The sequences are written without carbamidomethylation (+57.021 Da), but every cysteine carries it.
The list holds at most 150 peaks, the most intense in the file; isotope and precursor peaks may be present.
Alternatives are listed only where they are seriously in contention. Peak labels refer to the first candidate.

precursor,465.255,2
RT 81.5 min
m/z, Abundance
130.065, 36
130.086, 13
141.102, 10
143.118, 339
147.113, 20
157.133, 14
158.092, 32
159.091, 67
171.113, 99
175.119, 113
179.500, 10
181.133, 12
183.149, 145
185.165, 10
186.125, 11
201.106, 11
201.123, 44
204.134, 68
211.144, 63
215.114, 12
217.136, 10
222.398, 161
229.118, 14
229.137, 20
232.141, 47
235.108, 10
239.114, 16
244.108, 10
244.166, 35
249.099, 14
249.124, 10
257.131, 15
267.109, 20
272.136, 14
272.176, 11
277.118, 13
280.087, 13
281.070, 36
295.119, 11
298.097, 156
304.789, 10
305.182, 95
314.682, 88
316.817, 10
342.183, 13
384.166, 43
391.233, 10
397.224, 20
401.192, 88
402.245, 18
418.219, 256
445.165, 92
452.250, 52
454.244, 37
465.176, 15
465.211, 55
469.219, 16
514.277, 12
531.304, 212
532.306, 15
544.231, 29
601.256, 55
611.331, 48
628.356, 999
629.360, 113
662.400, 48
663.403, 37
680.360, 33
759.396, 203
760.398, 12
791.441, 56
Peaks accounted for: a(2) at 143.118 | y(1)-NH3 at 158.092 | immonium W at 159.091 | b(2) at 171.113 | y(1) at 175.119 | int. PL-CO at 183.149 | int. PL at 211.144 | y(2)-NH3 at 215.114 | y(2) at 232.141 | int. WG at 244.108 | y(5)++ at 314.682 | int. IMP at 342.183 | int. PLW at 397.224 | y(3)-NH3 at 401.192 | y(3) at 418.219 | int. PLWG at 454.244 | y(4)-NH3 at 514.277 | y(4) at 531.304 | y(4) 13C at 532.306 | y(5)-NH3 at 611.331 | y(5) at 628.356 | y(5) 13C at 629.360 | b(6)-H2O at 680.360 | y(6) at 759.396 | y(6) 13C at 760.398
Top candidate: GIMPLWGR (prob. 99%)
Modified residues: none; Theoretical neutral mass: 928.4953 Da; Intensity explained: 68%; Cleavages seen: 6 of 7; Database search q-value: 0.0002; Source protein: Phosphate carrier protein, mitochondrial (KK1_043946, A0A151QXR7); Residues: 209-216; Observed mass: 928.495 Da; Stretches of unproven order: G1-I2
Probably co-isolated: CHFVGIDIFTGK [z=3] - y(1) at 147.113 | y(2) at 204.134 | b(2) at 298.097 | y(3) at 305.182 | b(3) at 445.165 | y(4) at 452.250 | b(4) at 544.231 | b(5) at 601.256

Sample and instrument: The specimen is from Cajanus cajan. The digestion used trypsin. The experiment used Q Exactive HF as its mass spectrometer.